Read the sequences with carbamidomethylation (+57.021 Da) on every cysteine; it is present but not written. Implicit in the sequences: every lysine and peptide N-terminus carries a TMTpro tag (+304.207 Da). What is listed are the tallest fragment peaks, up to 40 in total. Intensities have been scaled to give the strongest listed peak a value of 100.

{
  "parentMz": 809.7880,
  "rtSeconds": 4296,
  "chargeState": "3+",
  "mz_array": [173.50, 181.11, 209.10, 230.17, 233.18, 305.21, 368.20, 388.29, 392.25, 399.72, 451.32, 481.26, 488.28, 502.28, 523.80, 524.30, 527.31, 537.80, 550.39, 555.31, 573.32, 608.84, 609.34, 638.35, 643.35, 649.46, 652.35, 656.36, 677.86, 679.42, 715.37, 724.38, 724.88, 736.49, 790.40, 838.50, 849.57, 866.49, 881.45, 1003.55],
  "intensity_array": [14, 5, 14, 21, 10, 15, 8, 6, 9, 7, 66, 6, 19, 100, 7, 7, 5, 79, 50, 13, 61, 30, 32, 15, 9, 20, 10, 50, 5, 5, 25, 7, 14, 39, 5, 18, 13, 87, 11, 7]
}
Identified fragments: 451.32 y1, 550.39 y2, 649.46 y3, 736.49 y4, 849.57 y5, 392.25 b1, 555.31 b2, 656.36 b3, 866.49 b5, 1003.55 b6, 502.28 b6 2+, 537.80 b7 2+, 573.32 b8 2+, 608.84 b9 2+, 652.35 b10 2+, 724.38 b12 2+, 638.35 b3-H2O, 643.35 b10-H2O 2+, 715.37 b12-H2O 2+, 527.31 a2, 838.50 a5, 181.11 HA-CO internal, 209.10 HA internal, 305.21 cleaved tag, 609.34 b9 2+ M+1
Top candidate: SYTPLHAAASSGMISVVK - secure
Mods: only the fixed ones | Formula: C96[13C]14H181N23[15N]4O31S | Monoisotopic mass: 2426.3489 Da | Mass error: -2.8 ppm | Matched intensity: 84% | Backbone bonds with an ion: 15 of 17 | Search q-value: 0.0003 | Neutral mass: 2426.342 Da | Order not fixed by the main ion series: P4-L5, S11-G12

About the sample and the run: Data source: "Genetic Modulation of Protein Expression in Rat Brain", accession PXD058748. Derived from Rattus norvegicus. Conditions of this sample: material: whole brain. The peptides result from digestion with trypsin. Acquired on Orbitrap Fusion with HCD.